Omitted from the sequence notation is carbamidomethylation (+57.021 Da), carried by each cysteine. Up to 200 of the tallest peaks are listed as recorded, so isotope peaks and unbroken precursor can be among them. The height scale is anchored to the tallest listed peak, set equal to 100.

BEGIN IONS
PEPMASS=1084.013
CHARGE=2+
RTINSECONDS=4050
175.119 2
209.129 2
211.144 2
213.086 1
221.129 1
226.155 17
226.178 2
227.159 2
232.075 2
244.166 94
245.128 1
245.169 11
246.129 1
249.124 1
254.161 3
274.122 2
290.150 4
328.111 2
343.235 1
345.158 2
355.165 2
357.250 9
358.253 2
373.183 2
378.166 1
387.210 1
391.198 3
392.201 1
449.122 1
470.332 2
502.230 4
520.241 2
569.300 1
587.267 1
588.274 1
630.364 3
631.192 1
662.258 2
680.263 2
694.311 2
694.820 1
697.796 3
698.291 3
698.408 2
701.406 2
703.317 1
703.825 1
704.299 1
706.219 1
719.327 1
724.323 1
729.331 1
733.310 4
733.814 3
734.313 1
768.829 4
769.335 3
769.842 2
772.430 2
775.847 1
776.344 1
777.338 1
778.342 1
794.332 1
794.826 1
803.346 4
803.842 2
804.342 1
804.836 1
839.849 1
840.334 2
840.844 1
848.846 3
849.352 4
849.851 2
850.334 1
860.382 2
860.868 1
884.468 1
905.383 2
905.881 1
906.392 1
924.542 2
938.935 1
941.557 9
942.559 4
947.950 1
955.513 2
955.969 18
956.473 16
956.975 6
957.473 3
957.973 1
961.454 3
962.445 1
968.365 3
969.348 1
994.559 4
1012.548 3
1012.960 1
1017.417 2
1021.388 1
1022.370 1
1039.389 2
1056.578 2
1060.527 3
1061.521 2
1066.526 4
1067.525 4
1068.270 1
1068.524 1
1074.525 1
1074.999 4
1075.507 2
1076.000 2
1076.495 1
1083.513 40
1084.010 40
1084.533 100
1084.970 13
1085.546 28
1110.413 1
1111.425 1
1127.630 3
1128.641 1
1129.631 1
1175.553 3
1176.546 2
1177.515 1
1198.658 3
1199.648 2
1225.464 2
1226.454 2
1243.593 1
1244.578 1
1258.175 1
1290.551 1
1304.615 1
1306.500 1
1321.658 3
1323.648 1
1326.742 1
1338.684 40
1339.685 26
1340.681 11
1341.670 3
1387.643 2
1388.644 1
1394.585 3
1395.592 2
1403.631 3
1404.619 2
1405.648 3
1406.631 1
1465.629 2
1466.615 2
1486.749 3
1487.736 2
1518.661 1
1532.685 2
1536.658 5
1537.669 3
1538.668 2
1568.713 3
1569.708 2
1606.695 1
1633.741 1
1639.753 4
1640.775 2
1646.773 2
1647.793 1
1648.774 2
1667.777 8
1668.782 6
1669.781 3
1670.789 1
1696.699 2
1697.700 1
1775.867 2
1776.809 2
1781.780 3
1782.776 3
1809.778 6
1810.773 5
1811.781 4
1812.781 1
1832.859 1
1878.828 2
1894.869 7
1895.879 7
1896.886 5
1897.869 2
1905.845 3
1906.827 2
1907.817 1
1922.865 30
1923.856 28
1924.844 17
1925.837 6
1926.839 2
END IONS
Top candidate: AAFTECCQAADK[Trimethyl]AACLLPK (confidence 90%)
Theoretical neutral mass: 2166.0272 Da; Explained intensity: 21%; Cleavages seen: 14 of 18; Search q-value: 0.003; Precursor neutral mass: 2166.011 Da
Annotated peaks:
m/z 244.166: y2
m/z 357.250: y3
m/z 470.332: y4
m/z 630.364: y5
m/z 701.406: y6
m/z 772.430: y7
m/z 1776.809: y15
m/z 290.150: b3
m/z 391.198: b4
m/z 520.241: b5
m/z 680.263: b6
m/z 968.365: b8
m/z 1039.389: b9
m/z 1110.413: b10
m/z 1225.464: b11
m/z 1466.615: b13
m/z 849.352: b15++
m/z 962.445: b17++
m/z 226.155: y2-H2O
m/z 373.183: b4-H2O
m/z 502.230: b5-H2O
m/z 662.258: b6-H2O
m/z 1021.388: b9-H2O
m/z 1022.370: b9-NH3
m/z 1905.845: b17-H2O
m/z 1074.999: prec-H2O++
m/z 345.158: internal ACL
m/z 378.166: internal FTE
m/z 227.159: y2-H2O iso1
m/z 245.169: y2 iso1
m/z 358.253: y3 iso1
m/z 392.201: b4 iso1
m/z 849.851: b15++ iso1
m/z 1075.507: prec-H2O++ iso1
m/z 1076.000: prec-H2O++ iso2
m/z 1076.495: prec-H2O++ iso3
m/z 1111.425: b10 iso1

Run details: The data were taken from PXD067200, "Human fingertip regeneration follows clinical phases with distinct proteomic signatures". Species: Homo sapiens. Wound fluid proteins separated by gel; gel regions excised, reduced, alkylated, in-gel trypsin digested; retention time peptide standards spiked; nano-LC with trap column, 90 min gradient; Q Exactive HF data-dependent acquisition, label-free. Sample details: material: wound fluid; clinical group: fingertip amputation wound; treatment: silicone finger cap. For digestion, trypsin was used. Analysis was carried out on Q Exactive HF.